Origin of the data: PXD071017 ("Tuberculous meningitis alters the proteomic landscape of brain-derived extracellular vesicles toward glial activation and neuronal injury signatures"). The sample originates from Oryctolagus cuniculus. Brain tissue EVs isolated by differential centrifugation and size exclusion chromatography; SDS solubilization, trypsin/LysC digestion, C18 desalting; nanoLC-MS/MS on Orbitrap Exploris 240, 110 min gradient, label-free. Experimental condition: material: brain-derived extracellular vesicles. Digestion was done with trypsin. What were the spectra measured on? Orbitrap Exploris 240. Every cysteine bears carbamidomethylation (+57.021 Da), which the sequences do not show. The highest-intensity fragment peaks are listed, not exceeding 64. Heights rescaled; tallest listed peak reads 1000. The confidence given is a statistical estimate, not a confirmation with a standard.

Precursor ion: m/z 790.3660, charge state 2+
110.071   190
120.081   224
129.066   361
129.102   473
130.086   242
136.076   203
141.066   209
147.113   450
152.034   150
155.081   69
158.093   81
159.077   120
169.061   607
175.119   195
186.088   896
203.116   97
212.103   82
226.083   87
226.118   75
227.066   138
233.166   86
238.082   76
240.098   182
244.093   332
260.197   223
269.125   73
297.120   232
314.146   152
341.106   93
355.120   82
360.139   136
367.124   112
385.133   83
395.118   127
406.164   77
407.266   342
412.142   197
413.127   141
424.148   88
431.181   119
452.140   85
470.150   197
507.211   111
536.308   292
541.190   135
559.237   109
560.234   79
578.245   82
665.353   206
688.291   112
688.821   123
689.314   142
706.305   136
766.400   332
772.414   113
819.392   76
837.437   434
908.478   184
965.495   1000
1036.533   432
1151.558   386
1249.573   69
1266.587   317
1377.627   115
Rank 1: GQQDN[+0.9840]AGAATEEFIK
Match probability: 99%
Elemental formula: C66H102N18O27; Mass error: +0.8 ppm; Explained intensity: 69%; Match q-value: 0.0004; Protein: Fructose-bisphosphate aldolase (ALDOC, G1T652); Residues: 316-330; Residues whose order the peaks leave open: G1-Q2
Peak labels: Imm-F at 120.081, int. AG at 129.066, y1-H2O at 129.102, y1-NH3 at 130.086, y1 at 147.113, a2 at 158.093, b2-NH3 at 169.061, b2 at 186.088, int. QD at 244.093, y2 at 260.197, b3-NH3 at 297.120, b3 at 314.146, int. TEE at 360.139, int. EEF at 406.164, y3 at 407.266, int. ATEE at 431.181, int. TEEF at 507.211, y4 at 536.308, y5 at 665.353, y13-H2O^2+ at 688.821, y13-NH3^2+ at 689.314, y6 at 766.400, y7 at 837.437, y8 at 908.478, y9 at 965.495, y10 at 1036.533, y11 at 1151.558, y12 at 1266.587, y13-NH3 at 1377.627